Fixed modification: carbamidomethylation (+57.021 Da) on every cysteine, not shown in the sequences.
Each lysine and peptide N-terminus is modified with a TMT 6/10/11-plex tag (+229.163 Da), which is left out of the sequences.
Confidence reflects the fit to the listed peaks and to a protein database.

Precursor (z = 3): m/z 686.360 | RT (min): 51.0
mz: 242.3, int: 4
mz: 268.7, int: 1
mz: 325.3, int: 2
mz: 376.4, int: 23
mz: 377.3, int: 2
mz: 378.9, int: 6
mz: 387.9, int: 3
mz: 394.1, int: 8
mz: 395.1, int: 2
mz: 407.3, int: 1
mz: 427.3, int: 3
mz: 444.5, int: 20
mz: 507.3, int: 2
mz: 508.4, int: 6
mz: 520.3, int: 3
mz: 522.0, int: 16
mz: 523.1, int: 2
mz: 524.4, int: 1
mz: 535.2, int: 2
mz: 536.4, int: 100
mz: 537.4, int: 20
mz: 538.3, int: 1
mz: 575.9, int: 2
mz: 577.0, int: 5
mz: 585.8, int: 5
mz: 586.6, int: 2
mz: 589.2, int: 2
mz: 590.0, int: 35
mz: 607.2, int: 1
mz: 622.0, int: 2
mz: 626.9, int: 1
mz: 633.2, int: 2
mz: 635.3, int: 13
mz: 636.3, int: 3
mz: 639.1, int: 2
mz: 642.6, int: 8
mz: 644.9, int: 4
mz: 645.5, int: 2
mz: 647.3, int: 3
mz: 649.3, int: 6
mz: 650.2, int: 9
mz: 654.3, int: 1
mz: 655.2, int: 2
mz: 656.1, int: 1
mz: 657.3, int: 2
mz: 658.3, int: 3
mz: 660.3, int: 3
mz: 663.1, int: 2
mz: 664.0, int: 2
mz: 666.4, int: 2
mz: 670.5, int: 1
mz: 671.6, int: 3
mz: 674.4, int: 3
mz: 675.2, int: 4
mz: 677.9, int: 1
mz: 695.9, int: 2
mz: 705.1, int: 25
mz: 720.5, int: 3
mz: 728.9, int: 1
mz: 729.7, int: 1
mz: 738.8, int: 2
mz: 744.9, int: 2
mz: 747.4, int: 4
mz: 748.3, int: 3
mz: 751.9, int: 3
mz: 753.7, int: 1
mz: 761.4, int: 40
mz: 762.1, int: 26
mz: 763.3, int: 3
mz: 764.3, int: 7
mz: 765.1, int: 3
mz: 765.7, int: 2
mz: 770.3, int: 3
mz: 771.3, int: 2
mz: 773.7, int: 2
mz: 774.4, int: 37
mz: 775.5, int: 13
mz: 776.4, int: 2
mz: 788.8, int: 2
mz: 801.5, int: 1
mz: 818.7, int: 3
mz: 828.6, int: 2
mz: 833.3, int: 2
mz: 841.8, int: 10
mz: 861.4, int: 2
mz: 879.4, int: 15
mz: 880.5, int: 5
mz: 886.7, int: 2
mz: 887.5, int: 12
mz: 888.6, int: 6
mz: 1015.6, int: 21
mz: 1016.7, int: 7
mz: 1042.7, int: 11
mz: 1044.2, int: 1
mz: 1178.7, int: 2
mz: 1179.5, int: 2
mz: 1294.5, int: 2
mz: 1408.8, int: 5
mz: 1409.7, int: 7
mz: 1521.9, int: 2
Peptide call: AGDTTVLQYDDICK, very high
Modified residues: only the fixed ones | Theoretical neutral mass: 2056.0553 Da | Cleavages seen: 9 of 13 | Precursor neutral mass: 2056.058 Da | Residues whose order the peaks leave open: A1-T5
Labelled peaks:
m/z 376.4: y1
m/z 536.4: y2
m/z 649.3: y3
m/z 764.3: y4
m/z 879.4: y5
m/z 1042.7: y6
m/z 522.0: y6²⁺
m/z 585.8: y7²⁺
m/z 642.6: y8²⁺
m/z 675.2: b5
m/z 774.4: b6
m/z 887.5: b7
m/z 444.5: b7²⁺
m/z 1015.6: b8
m/z 508.4: b8²⁺
m/z 1178.7: b9
m/z 590.0: b9²⁺
m/z 1408.8: b11
m/z 705.1: b11²⁺
m/z 761.4: b12²⁺
m/z 747.4: y4-NH3
m/z 377.3: y1 iso1
m/z 537.4: y2 iso1
m/z 775.5: b6 iso1
m/z 880.5: y5 iso1
m/z 888.6: b7 iso1
m/z 1016.7: b8 iso1

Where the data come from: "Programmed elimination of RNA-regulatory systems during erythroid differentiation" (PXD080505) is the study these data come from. Organisms in this study: Homo sapiens and Mus musculus. Conditions of this sample: material: sorted blood reticulocytes; method: TMT multiplexed, SPS-MS3 with FAIMS; fraction: BPRP fraction 11. Cleaved with trypsin. Fragmentation was carried out by CID. Low-resolution MS/MS; allow 0.5 m/z on fragment masses.